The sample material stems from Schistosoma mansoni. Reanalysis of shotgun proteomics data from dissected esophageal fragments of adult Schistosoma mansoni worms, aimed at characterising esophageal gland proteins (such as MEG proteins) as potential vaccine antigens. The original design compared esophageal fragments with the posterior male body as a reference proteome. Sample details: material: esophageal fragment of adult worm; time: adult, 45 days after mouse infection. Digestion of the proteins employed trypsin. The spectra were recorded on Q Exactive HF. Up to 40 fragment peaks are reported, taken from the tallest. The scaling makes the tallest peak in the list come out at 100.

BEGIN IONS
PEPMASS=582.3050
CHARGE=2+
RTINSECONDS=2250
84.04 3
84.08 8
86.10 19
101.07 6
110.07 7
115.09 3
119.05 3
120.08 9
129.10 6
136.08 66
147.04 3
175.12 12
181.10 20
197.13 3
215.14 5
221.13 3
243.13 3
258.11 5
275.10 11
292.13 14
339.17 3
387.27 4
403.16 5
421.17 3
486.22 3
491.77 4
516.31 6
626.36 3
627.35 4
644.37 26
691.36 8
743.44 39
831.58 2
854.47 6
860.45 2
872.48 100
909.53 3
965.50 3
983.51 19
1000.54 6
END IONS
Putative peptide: YQEVQEIVR
Match confidence: 99%
Chemical formula: C51H82N14O17 | Theoretical neutral mass: 1162.5982 Da | Precursor mass error: -2.4 ppm | Share of listed intensity explained: 81% | Precursor neutral mass: 1162.595 Da
Labelled peaks:
Imm-E-H2O	84.04
Imm-L/I	86.10
Imm-Q	101.07
Imm-Y	136.08
y1	175.12
EI-CO internal	215.14
EI internal	243.13
QE internal	258.11
b2-NH3	275.10
b2	292.13
y3	387.27
b3-H2O	403.16
b3	421.17
EVQE internal	486.22
y8-H2O²⁺	491.77
y4	516.31
y5-H2O	626.36
y5-NH3	627.35
y5	644.37
y6	743.44
y7-H2O	854.47
y7	872.48
y8-NH3	983.51
y8	1000.54